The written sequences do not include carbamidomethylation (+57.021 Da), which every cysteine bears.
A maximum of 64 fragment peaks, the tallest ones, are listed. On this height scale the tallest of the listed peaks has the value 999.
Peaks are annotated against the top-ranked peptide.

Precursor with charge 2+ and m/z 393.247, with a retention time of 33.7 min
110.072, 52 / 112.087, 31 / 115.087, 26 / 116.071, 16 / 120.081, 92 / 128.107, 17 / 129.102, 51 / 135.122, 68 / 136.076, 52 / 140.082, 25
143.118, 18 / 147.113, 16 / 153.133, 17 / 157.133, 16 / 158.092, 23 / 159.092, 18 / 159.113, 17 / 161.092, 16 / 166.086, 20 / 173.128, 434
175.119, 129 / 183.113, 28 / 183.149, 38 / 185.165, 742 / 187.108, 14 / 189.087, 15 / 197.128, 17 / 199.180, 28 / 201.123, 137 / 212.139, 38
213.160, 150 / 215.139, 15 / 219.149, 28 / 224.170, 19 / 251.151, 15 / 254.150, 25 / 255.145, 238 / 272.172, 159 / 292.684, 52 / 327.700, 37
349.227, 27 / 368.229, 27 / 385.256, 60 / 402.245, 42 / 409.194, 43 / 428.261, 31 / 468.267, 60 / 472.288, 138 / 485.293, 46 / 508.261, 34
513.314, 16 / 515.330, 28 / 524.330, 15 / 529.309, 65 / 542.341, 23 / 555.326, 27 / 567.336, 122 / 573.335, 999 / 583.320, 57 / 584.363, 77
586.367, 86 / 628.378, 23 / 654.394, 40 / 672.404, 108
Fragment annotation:
112.087	imm R-NH3
158.092	y1-NH3
161.092	internal TS-CO
173.128	internal VT-CO
175.119	y1
183.113	internal VT-H2O
185.165	a2
189.087	internal TS
201.123	internal VT
213.160	b2
255.145	y2-NH3
272.172	y2
327.700	y6-H2O 2+
368.229	y3-NH3
385.256	y3
472.288	y4
555.326	y5-H2O
573.335	y5
654.394	y6-H2O
672.404	y6
Matches:
1. LVTSLPR (high, 99%)
PTMs: none
Chemical formula: C35H64N10O10
Calculated monoisotopic mass: 784.4807 Da
Taxon: Mus musculus
Precursor neutral mass: 784.479 Da
Cleavage: one end was not made by the enzyme
Order taken from the database: none

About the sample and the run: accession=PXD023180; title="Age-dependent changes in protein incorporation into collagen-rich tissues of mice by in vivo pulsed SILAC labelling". The sample derives from Mus musculus. Bone/cartilage: DTT/IAA, 4 M GuHCl, trypsin; plasma and cryomilled skin: urea/SDS extraction, methanol/chloroform precipitation, trypsin; C18 SPE. Nano-LC (50 cm EASY-Spray, 60 min gradient) on Orbitrap Fusion Lumos or Q Exactive HF. Sample details: treatment: pulsed SILAC heavy lysine diet. Protease for the digest: trypsin. Fragmentation was carried out by HCD.